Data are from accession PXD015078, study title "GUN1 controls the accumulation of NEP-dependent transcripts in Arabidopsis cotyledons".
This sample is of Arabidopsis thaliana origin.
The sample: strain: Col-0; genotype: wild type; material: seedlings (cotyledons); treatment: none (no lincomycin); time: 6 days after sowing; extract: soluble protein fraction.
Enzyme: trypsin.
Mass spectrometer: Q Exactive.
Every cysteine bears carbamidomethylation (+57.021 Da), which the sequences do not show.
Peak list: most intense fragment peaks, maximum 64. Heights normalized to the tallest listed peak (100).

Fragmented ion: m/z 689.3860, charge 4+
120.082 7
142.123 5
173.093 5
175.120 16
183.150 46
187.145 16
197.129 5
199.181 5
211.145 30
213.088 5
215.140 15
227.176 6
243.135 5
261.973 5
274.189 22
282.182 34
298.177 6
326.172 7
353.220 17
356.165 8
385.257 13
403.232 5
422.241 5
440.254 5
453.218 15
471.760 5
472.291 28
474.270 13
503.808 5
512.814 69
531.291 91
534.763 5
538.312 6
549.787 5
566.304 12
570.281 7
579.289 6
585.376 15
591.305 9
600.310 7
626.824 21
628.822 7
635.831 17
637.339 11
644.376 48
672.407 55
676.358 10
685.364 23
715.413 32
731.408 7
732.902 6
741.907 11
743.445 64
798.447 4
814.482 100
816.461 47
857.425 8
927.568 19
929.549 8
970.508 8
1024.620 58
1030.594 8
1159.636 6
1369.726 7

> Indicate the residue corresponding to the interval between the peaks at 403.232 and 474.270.
It works out to 71.038, which fits alanine (A) (residue mass 71.037).

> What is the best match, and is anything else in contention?
1) ITGSLHM(ox)TIQTAVLIETLTALGAEVR: very high, 99%

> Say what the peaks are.
175.120 → y1
187.145 → a2
197.129 → b2-H2O
215.140 → b2
274.189 → y2
403.232 → y3
474.270 → y4
531.291 → y5
549.787 → b10++
591.305 → b11-H2O++
600.310 → b11++
626.824 → b12-H2O++
635.831 → b12++
644.376 → y6
676.358 → b13-H2O++
685.364 → b13++
715.413 → y7
732.902 → b14-H2O++
741.907 → b14++
798.447 → b15++
816.461 → y8
857.425 → b8
929.549 → y9
970.508 → b9
1030.594 → y10
1159.636 → y11
1369.726 → b13

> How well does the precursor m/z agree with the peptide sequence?
Error +5.5 ppm vs. calculated m/z 689.3822.

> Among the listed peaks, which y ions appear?
y1, y2, y3, y4, y5, y6, y7, y8, y9, y10 and y11.

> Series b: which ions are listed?
b2, b8, b9, b10, b11, b12, b13, b14 and b15.